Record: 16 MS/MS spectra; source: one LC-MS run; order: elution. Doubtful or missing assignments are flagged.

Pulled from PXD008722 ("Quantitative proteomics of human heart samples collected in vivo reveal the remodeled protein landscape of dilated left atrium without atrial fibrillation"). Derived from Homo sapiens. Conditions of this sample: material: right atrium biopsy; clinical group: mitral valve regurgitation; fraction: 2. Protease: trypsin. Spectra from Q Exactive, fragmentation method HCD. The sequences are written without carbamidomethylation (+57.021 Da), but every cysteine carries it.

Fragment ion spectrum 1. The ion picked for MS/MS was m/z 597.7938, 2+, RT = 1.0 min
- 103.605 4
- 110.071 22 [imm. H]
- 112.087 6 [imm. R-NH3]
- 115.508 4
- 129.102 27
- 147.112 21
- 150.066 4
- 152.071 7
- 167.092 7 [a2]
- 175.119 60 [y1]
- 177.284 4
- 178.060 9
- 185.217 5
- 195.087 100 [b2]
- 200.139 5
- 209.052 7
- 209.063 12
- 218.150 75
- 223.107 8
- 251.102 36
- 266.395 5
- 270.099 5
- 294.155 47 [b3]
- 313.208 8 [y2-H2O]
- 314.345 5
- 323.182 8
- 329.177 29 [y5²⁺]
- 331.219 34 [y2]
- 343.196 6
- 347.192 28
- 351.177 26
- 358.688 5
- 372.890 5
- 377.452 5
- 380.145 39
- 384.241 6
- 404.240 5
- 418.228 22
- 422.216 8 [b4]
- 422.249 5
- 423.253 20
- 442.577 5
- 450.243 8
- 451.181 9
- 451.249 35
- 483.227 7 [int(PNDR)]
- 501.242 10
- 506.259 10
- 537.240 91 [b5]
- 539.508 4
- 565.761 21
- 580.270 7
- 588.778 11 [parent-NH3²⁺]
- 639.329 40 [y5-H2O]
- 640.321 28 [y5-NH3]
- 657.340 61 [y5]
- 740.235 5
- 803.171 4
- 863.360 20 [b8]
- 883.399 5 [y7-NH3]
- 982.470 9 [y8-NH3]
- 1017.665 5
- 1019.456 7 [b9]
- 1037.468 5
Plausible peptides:
1. GHVQDPNDRR selected as M+1 [99%]
Backbone bonds with an ion: 6 of 9
From protein: N-alpha-acetyltransferase 25, NatB auxiliary subunit (NAA25, Q14CX7)
Taxon: Homo sapiens

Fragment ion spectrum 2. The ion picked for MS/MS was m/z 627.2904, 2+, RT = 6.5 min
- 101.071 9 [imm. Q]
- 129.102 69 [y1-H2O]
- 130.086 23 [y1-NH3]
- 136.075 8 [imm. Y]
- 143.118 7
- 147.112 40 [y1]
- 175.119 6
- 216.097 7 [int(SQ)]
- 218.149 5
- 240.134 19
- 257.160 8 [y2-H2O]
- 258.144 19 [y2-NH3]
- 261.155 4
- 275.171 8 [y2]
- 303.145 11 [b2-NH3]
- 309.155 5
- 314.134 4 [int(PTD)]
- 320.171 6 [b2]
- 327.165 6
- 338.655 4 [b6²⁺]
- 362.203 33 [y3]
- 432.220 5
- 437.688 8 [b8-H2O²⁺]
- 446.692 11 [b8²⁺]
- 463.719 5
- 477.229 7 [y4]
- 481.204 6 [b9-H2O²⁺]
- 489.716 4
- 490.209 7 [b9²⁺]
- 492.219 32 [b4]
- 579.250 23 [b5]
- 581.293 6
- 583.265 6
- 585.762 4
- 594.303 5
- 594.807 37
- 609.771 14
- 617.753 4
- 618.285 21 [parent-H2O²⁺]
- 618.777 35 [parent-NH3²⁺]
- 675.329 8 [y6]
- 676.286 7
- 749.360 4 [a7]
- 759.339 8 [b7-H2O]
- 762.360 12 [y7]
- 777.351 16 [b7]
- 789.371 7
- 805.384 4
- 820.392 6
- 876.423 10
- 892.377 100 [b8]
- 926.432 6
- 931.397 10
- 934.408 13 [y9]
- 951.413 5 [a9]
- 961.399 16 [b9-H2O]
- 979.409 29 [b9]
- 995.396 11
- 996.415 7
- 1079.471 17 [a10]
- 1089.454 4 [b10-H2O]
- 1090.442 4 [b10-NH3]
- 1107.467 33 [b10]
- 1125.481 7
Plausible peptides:
1. YRGDSPTDSQK [99%]
Backbone bonds with an ion: 8 of 10
From protein: Succinate dehydrogenase assembly factor 2, mitochondrial (SDHAF2, Q9NX18)
Taxon: Homo sapiens

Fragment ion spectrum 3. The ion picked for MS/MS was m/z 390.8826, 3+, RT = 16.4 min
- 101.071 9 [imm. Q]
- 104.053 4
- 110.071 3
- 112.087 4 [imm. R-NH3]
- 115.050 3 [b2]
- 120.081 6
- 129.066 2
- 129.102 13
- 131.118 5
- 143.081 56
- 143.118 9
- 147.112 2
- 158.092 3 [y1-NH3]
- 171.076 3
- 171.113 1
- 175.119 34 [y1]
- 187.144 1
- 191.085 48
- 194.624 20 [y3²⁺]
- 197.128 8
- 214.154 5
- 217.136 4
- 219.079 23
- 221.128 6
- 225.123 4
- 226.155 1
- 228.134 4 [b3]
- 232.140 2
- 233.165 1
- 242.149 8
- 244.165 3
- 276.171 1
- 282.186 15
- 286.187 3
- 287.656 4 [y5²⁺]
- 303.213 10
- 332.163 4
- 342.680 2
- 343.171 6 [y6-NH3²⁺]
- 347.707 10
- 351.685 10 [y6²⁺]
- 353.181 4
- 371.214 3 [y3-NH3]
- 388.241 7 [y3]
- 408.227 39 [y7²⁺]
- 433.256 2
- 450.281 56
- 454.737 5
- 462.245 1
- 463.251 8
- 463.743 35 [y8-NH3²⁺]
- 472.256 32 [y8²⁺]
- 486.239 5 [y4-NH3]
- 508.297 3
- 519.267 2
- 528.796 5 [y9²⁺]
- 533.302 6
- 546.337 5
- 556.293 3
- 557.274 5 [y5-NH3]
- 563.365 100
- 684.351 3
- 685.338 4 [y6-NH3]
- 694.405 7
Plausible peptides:
1. GGLQLQAN[Deamidated]GRR [99%]
Backbone bonds with an ion: 7 of 10
From protein: Obscurin (OBSCN, Q5VST9)
Taxon: Homo sapiens

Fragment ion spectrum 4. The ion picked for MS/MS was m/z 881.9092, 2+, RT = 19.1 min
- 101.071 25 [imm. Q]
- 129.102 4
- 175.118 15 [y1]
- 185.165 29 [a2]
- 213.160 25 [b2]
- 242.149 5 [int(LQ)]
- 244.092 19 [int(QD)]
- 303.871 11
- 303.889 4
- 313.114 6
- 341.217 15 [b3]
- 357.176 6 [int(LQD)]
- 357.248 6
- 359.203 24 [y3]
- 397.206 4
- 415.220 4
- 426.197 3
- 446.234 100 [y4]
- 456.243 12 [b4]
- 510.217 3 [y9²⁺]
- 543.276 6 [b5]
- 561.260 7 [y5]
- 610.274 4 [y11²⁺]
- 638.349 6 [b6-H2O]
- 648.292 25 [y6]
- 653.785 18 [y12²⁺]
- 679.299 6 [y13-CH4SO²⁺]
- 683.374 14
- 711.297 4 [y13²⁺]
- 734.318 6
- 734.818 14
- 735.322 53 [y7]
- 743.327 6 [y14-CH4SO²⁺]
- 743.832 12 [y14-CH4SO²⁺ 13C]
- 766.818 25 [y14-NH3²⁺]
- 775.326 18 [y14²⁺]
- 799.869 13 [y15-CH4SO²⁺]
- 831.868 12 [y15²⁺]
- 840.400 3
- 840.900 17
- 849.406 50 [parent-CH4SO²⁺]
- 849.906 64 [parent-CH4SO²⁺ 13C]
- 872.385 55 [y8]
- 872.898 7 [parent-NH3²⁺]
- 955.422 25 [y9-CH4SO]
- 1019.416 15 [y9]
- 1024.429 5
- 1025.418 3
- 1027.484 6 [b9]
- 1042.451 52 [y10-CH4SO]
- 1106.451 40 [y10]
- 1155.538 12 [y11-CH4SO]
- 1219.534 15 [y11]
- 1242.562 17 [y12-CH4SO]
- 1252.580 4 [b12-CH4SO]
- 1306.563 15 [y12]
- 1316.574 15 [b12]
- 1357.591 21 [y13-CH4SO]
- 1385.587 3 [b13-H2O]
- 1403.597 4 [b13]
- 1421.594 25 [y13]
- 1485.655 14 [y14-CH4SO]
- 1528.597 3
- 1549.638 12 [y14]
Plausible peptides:
1. VLQDSLSM[Oxidation]HSSDSPSR selected as M+1 [99%]
Backbone bonds with an ion: 14 of 15
From protein: Muscular LMNA-interacting protein (MLIP, Q5VWP3)
Taxon: Homo sapiens

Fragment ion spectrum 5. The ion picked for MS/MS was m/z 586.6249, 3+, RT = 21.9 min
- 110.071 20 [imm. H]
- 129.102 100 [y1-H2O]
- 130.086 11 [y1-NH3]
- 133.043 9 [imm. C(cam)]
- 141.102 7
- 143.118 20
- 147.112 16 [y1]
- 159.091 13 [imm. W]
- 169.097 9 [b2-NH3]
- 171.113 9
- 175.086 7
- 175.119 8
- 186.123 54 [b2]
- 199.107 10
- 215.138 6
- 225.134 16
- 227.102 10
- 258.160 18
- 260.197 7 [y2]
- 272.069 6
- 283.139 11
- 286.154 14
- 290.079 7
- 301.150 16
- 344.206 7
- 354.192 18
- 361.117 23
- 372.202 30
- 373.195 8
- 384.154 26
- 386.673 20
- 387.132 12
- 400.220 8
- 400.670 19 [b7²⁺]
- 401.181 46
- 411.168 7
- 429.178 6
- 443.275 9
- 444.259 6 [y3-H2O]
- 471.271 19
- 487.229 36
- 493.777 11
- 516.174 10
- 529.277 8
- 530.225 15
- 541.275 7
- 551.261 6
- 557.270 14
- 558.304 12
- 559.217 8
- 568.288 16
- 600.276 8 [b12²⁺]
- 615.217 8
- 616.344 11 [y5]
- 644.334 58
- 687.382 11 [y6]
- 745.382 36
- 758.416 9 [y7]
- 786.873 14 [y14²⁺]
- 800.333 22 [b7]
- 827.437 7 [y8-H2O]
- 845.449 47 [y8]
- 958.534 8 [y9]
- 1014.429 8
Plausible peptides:
1. GKCTTDHISAAGPW[Oxidation]LK [70%]
2. GKCTTDHISAAGP[Oxidation]WLK [5%]
3. none of these [25%]

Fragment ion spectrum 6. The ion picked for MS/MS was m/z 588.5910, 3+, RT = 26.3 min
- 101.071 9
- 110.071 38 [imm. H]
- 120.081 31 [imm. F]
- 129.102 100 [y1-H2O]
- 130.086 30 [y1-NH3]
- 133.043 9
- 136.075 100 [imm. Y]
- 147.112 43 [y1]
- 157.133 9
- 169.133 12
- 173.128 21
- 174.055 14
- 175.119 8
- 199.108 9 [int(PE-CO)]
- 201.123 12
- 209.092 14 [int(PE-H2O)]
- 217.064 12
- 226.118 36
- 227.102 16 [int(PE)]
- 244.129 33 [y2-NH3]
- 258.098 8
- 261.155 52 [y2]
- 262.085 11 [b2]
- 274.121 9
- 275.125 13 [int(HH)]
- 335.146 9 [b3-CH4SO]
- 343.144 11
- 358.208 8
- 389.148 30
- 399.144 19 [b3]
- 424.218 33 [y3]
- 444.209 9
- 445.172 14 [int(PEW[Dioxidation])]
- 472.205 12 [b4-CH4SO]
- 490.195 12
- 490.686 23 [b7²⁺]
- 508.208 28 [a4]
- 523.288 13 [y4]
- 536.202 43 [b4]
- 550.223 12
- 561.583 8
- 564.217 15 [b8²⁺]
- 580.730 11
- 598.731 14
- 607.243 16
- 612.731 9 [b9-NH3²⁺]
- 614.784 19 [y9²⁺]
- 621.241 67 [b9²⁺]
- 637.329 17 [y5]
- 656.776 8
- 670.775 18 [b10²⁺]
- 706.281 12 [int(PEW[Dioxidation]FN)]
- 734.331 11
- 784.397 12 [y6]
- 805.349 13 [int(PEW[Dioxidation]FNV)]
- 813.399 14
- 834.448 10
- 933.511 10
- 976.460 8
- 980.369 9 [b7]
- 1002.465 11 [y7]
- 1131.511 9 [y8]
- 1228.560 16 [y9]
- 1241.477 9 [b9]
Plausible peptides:
1. M[Oxidation]NHHPEW[Dioxidation]FNVYNK [90%]
Backbone bonds with an ion: 11 of 12
From protein: Pterin-4-alpha-carbinolamine dehydratase 2 (PCBD2, Q9H0N5)
Taxon: Homo sapiens

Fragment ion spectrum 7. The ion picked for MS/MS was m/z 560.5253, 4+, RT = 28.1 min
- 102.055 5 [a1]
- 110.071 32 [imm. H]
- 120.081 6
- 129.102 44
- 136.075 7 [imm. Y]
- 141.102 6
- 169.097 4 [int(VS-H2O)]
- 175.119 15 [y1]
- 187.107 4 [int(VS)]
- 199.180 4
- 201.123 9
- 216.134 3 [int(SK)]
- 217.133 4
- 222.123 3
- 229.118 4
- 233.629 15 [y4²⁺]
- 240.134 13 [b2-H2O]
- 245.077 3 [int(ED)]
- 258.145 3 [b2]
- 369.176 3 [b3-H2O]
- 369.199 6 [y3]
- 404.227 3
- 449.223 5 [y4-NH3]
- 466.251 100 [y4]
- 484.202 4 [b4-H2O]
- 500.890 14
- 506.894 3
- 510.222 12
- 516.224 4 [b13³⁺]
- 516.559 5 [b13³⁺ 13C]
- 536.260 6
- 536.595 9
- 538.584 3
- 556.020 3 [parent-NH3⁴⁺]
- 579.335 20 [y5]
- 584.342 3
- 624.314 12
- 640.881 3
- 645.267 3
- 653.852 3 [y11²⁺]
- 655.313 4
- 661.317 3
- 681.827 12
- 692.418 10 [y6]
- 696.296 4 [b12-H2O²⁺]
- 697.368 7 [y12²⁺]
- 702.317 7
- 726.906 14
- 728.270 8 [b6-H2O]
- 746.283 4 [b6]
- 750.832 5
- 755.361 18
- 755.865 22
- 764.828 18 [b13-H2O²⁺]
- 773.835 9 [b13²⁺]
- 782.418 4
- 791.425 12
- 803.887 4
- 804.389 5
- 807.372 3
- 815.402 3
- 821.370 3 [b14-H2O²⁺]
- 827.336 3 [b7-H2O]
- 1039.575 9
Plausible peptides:
1. EKEDEDVSKEYGHLLPGHR selected as M+1 [99%]
Backbone bonds with an ion: 9 of 18
From protein: Sarcoplasmic reticulum histidine-rich calcium-binding protein (HRC, P23327)
Taxon: Homo sapiens

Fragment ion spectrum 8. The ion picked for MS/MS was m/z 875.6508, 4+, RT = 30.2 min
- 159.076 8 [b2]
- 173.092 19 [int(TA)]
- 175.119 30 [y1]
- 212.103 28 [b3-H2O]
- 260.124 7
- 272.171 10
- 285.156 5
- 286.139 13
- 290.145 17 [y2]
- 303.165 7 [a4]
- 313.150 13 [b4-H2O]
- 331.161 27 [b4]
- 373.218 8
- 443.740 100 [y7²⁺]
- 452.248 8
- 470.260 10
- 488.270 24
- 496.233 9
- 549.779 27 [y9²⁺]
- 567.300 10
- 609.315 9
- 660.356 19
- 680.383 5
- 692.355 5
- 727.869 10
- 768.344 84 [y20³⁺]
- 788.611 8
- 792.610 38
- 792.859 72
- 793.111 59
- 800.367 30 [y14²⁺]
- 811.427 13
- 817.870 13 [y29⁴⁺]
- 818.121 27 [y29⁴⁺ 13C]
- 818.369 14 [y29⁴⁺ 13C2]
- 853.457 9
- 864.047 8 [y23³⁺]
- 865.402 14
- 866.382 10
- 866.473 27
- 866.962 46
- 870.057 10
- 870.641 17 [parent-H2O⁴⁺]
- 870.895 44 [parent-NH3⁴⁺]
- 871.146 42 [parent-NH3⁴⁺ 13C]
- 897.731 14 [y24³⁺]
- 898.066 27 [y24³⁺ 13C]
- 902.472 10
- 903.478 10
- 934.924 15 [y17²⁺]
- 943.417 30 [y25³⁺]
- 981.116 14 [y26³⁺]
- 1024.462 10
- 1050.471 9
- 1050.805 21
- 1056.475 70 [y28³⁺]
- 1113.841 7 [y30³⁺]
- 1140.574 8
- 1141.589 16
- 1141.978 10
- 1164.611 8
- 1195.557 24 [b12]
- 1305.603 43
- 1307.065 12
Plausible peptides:
1. GTATPELHTATDYRDGPDGNSNEPDTRPLEDR selected as M+2 [90%]
Backbone bonds with an ion: 14 of 31
From protein: A-kinase anchor protein 13 (AKAP13, Q12802)
Taxon: Homo sapiens

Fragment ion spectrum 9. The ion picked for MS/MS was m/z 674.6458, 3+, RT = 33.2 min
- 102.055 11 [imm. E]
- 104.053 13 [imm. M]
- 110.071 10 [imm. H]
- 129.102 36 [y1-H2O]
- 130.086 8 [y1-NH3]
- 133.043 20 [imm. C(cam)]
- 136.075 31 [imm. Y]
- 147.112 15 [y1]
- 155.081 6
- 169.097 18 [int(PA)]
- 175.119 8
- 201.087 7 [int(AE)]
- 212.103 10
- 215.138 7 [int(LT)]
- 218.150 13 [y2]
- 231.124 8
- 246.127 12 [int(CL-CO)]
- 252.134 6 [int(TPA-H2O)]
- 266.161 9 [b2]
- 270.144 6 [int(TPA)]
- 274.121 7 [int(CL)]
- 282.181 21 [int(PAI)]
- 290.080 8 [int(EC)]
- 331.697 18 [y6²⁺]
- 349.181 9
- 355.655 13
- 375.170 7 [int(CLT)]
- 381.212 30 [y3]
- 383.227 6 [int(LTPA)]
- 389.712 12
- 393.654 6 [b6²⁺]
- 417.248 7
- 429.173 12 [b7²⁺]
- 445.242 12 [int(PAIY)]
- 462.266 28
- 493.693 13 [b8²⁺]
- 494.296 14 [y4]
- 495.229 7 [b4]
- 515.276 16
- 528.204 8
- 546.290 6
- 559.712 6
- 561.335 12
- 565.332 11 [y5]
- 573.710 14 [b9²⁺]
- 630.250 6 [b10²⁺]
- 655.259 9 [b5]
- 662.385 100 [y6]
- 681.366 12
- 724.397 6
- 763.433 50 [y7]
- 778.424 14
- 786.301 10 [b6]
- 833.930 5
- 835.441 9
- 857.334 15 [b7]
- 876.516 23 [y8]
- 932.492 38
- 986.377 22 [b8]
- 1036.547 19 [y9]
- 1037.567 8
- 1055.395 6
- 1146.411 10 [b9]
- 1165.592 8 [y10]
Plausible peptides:
1. KHNN[Deamidated]CMAECLTPAIYAK [55%]
2. KHN[Deamidated]NCMAECLTPAIYAK [40%]
From protein: Creatine kinase S-type, mitochondrial (CKMT2, P17540)
Taxon: Homo sapiens

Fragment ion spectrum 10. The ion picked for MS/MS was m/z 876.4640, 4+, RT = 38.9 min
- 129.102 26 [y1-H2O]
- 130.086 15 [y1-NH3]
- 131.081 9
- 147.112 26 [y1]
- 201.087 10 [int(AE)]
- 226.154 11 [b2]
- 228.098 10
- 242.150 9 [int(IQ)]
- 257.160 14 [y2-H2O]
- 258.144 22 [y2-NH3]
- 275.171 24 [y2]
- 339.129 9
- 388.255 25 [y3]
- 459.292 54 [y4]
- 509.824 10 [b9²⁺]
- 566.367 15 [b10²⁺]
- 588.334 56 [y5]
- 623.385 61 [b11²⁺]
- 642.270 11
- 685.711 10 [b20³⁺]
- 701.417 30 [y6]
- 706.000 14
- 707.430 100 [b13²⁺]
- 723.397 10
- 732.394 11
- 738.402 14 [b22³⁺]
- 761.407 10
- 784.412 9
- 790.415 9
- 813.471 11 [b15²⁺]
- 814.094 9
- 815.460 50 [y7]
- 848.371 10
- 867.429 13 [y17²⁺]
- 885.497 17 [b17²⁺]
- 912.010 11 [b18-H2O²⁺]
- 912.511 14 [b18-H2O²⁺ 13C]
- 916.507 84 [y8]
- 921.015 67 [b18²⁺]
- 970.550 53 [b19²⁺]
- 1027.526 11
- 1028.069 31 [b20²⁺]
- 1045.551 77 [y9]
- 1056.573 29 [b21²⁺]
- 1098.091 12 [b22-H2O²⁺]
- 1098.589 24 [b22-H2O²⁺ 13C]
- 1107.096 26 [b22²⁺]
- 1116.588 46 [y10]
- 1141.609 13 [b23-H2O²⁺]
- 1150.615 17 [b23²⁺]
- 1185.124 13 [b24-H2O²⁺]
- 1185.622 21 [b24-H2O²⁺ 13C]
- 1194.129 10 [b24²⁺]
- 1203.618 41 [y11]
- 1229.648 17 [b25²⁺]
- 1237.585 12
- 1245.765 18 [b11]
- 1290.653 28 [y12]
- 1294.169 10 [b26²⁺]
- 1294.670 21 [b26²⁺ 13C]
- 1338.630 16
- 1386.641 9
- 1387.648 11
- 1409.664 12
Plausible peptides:
1. PKKKPTPIQLNPAPDGSAVN[Deamidated]GTSSAETNLEALQK [98%]
Backbone bonds with an ion: 23 of 33
From protein: Dual specificity mitogen-activated protein kinase kinase 1 (MAP2K1, Q02750)
Taxon: Homo sapiens

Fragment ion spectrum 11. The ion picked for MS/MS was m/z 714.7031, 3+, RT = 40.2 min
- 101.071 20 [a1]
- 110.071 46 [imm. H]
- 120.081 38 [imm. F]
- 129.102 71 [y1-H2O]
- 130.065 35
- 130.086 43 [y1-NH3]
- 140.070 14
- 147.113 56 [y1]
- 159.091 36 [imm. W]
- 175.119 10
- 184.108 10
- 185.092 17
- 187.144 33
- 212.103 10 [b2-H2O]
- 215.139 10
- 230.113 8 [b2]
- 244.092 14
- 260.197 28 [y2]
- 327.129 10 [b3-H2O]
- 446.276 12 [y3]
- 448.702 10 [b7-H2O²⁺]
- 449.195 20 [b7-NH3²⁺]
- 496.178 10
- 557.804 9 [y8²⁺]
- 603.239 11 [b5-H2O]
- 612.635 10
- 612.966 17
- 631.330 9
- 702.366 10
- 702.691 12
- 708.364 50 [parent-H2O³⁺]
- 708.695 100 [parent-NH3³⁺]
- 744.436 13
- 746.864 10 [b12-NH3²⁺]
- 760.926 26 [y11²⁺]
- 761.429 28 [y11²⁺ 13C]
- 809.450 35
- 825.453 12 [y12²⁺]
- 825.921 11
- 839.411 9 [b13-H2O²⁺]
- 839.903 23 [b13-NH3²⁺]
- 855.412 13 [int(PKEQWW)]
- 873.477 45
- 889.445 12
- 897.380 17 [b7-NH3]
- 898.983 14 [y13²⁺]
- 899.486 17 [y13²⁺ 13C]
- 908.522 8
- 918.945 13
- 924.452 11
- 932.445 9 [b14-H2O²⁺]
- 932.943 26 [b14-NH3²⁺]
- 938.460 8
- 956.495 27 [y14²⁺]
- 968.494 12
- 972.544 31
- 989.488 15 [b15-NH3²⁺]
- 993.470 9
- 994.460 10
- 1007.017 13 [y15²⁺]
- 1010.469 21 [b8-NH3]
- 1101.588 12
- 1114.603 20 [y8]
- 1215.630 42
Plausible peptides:
1. QTDFEHRIPKEQWWLK selected as M+1 [99%]
Backbone bonds with an ion: 9 of 15

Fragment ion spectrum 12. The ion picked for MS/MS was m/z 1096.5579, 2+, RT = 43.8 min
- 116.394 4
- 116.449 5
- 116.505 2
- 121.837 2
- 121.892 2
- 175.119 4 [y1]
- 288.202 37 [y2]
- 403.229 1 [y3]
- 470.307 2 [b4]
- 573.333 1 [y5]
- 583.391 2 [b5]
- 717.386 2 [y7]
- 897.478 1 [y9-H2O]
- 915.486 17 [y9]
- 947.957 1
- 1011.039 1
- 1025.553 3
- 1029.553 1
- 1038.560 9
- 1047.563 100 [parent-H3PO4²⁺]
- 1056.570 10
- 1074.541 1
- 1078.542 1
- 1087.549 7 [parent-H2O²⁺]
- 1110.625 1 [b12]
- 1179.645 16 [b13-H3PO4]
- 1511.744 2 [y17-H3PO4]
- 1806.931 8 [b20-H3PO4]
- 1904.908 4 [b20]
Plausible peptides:
1. TVIRLPSGSGAAS[Phospho]PTGSAVDIR [90%]
Backbone bonds with an ion: 9 of 21
From protein: Neuroblast differentiation-associated protein AHNAK (AHNAK, Q09666)
Taxon: Homo sapiens

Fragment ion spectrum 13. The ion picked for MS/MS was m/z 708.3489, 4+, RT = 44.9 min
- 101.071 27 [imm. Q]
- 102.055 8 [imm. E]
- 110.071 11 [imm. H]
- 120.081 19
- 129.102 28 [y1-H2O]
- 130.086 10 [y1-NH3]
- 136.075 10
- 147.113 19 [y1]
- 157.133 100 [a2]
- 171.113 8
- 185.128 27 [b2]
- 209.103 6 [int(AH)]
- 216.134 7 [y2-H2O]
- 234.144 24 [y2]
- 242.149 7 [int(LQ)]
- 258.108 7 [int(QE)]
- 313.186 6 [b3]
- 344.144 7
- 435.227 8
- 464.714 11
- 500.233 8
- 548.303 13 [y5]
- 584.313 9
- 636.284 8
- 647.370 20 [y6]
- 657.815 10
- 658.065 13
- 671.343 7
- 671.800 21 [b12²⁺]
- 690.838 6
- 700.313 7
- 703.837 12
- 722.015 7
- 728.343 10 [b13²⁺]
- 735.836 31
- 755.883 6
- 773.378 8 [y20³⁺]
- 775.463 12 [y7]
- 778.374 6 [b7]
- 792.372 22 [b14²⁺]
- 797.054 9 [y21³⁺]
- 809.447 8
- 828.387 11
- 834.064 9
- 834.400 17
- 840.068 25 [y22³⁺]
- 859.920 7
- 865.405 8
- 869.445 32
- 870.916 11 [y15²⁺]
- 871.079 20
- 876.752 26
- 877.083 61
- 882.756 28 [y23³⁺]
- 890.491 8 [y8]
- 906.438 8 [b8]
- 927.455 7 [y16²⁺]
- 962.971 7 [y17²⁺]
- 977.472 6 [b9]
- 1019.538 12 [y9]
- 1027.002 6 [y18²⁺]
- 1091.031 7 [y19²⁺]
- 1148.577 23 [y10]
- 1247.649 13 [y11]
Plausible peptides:
1. ALQEAHQQALDDLQVEEDKVNSLSK with a sodium ion in place of a proton (+21.982 Da) (unlocalised) [90%]
From protein: Myosin-6 (MYH6, P13533)
Taxon: Homo sapiens

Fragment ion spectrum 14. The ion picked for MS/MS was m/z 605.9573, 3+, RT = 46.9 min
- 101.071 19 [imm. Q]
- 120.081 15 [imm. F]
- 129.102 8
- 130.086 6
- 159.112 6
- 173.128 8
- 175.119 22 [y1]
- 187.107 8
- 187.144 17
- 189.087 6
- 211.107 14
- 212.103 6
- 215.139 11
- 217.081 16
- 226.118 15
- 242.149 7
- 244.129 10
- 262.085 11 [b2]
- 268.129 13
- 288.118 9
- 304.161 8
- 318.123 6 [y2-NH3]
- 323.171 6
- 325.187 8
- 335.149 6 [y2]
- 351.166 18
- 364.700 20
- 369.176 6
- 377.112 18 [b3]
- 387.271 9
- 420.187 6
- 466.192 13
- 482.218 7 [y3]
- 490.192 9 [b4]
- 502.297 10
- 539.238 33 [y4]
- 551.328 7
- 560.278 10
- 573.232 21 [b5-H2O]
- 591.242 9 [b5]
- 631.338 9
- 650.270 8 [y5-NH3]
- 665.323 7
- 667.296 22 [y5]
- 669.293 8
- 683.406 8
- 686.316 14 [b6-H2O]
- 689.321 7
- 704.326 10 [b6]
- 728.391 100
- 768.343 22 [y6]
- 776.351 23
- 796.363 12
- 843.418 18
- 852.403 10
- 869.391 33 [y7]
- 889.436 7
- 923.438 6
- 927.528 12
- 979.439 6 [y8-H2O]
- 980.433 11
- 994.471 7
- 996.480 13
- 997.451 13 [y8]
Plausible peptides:
1. M[Oxidation]NDLTIIQTTQGFCR selected as M+2 [99%]
Backbone bonds with an ion: 13 of 14
From protein: Phosphopentomutase (PGM2, Q96G03)
Taxon: Homo sapiens

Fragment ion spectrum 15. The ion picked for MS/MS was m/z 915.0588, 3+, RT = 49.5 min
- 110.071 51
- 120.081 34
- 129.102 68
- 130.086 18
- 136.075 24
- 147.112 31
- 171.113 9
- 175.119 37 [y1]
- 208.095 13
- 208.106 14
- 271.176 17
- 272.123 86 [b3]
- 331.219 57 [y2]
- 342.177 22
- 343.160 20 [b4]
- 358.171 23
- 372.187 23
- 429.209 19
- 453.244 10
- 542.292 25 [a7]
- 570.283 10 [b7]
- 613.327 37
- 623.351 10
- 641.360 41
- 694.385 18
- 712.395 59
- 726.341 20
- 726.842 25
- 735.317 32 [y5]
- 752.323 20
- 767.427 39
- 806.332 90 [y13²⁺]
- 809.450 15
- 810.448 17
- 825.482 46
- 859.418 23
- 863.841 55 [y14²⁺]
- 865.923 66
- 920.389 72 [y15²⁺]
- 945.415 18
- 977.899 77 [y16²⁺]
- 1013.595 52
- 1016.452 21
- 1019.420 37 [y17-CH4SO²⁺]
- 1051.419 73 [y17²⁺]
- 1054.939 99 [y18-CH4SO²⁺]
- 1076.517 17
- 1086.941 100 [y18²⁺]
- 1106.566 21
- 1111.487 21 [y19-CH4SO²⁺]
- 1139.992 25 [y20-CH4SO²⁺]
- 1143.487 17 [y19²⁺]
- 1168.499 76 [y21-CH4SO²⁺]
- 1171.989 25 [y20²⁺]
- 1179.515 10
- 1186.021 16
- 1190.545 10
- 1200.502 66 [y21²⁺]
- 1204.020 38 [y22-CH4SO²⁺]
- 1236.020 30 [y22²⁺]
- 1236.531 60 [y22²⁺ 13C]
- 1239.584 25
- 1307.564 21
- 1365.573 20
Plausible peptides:
1. GDVAGGLAM[Oxidation]DIDNCSVMAVDCEDRR selected as M+1 [99%]
Backbone bonds with an ion: 13 of 24
From protein: DCC-interacting protein 13-alpha (APPL1, Q9UKG1)
Taxon: Homo sapiens

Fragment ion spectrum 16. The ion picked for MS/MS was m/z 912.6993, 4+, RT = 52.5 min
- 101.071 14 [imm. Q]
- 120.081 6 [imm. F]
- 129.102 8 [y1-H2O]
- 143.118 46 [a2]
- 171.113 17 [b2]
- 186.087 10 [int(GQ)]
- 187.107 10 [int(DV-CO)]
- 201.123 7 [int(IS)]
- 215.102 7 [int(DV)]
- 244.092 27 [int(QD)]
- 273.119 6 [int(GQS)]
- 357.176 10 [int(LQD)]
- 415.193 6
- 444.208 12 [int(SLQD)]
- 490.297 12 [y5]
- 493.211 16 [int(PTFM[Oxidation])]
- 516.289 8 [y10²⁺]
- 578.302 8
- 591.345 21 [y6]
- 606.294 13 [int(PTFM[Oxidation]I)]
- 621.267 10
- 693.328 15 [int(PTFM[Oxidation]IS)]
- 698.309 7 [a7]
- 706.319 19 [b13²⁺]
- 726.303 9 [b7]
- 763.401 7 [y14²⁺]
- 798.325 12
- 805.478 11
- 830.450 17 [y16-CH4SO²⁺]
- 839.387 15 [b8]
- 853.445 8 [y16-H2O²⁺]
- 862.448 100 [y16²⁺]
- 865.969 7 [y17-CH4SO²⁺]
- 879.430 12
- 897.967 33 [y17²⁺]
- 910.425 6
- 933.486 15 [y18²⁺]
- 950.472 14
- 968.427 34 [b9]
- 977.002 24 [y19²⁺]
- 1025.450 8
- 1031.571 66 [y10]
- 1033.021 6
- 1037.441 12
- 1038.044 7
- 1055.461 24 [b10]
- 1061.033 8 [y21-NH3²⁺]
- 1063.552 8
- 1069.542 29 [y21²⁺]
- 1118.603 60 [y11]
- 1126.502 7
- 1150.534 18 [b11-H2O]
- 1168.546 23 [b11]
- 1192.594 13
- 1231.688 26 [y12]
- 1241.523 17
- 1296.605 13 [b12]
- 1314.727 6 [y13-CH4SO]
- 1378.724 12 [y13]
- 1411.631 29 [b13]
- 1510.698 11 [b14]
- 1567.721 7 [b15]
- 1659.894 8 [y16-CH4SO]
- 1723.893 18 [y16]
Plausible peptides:
1. GISEDSHLESLQDVGQSAAPTFM[Oxidation]ISPE[Methyl]TVTGTGKK [45%]
2. none of these [55%]